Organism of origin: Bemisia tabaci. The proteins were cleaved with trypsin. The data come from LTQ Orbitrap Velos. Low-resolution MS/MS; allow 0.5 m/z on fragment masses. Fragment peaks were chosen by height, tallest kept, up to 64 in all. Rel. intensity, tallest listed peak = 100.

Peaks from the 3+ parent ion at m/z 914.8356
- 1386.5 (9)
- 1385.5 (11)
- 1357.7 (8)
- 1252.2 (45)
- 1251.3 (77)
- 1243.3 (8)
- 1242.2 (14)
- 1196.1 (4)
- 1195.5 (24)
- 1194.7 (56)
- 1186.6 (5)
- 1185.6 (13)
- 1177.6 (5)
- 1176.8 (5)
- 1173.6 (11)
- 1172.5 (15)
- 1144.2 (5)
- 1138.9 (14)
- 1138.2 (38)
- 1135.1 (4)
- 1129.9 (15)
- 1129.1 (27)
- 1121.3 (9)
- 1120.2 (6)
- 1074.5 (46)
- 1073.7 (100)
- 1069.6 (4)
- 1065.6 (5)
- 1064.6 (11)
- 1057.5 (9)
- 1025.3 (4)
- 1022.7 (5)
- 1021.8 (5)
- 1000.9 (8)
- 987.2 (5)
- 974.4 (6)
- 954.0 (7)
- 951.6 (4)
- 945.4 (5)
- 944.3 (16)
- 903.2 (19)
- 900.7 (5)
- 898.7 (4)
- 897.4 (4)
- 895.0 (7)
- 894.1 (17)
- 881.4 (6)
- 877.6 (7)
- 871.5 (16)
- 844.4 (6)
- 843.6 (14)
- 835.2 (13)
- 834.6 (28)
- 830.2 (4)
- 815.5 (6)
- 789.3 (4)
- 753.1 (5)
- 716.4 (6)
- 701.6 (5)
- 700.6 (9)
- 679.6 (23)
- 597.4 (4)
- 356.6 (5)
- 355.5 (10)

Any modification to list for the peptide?
No modifications to list.

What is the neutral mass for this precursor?
The value is 2741.485 Da, the product of (m/z − 1.00728) and 3.

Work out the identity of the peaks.
1073.7 (y18^2+) | 1251.3 (y21^2+) | 1194.7 (y20^2+) | 1138.2 (y19^2+) | 834.6 (y21^3+ or b14-H2O^2+) | 1129.1 (b19^2+ or y19-H2O^2+) | 679.6 (y12^2+) | 894.1 (y15^2+) | 944.3 (y8) | 1172.5 (y10) | 843.6 (b14^2+) | 1242.2 (b21^2+ or y21-H2O^2+) | 1185.6 (b20^2+ or y20-H2O^2+) | 1064.6 (y18-H2O^2+) | 1173.6 (y10 M+1) | 1385.5 (b11) | 1057.5 (y9) | 1386.5 (b11 M+1) | 700.6 (y6) | 1357.7 (y12) | 815.5 (y7) | 1021.8 (b17^2+) | 945.4 (y8 M+1) | 701.6 (y6 M+1) | 597.4 (b5) | 951.6 (y16^2+)

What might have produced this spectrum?
LQLLEPFDKWDGKDLEDLTILIK 0.99

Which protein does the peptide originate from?
Aconitate hydratase, mitochondrial (BEMITA_LOCUS12753, A0A9P0AK03), residues 570 to 592; it is shared, with other genes numbering 1.

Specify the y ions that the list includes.
y6, y7, y8, y9, y10, y12, y15, y16, y18, y19, y20 and y21.

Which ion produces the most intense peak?
At m/z 1073.7: y18^2+, corresponding to the last 18 residues (PFDKWDGKDLEDLTILIK), charge 2+.

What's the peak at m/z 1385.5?
The ion at m/z 1385.5 is b11, corresponding to the first 11 residues (LQLLEPFDKWD), charge 1+.